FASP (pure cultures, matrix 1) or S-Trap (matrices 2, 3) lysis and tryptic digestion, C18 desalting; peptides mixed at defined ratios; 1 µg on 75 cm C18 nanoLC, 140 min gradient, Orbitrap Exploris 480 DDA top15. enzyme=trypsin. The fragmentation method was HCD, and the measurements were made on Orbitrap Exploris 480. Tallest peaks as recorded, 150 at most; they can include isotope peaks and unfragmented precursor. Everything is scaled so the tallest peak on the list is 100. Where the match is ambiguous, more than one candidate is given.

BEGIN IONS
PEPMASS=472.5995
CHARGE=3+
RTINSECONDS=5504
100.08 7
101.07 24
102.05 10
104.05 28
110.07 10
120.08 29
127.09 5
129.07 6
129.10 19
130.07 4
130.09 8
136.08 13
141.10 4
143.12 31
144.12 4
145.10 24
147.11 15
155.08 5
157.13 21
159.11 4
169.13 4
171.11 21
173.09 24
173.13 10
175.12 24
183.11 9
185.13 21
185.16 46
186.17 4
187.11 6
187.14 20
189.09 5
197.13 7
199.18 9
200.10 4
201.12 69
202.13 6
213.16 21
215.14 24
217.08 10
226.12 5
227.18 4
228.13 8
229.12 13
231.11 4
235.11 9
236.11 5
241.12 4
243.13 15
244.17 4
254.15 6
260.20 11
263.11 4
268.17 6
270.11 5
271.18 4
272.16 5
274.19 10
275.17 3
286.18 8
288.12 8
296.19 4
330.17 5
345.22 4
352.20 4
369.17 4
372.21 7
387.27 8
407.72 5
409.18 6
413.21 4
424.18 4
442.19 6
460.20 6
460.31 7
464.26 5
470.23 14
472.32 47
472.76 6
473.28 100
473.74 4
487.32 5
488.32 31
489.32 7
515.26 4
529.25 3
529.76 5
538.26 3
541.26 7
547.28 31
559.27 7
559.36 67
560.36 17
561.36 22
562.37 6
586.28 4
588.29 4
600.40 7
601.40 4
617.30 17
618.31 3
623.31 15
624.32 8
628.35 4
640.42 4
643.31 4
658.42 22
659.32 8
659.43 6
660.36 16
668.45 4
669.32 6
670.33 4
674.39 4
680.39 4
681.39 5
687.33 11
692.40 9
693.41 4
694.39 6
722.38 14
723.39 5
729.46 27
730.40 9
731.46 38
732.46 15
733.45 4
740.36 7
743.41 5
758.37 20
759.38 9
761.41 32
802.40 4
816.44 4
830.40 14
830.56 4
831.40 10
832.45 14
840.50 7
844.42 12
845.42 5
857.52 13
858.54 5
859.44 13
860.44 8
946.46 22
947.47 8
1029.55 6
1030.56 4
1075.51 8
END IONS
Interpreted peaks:
175.12	y1
274.19	y2
387.27	y3
488.32	y4
559.36	y5
658.42	y6
729.46	y7
857.52	y8
173.09	b2
460.20	b5
559.27	b6
687.33	b7
758.37	b8
271.18	y5-H2O 2+
640.42	y6-H2O
840.50	y8-NH3
155.08	b2-H2O
226.12	b3-H2O
442.19	b5-H2O
541.26	b6-H2O
669.32	b7-H2O
740.36	b8-H2O
145.10	a2
268.17	int ATL-H2O
270.11	int TAD-H2O
286.18	int ATL
288.12	int TAD
101.07	Q immonium
489.32	y4 isotope
560.36	y5 isotope
670.33	b7-H2O isotope
ID: ATADTVQAVATLVR [99%]
PTMs: none
Precursor error: -0.9 ppm
Stretches of unproven order: A1-T2, A3-T5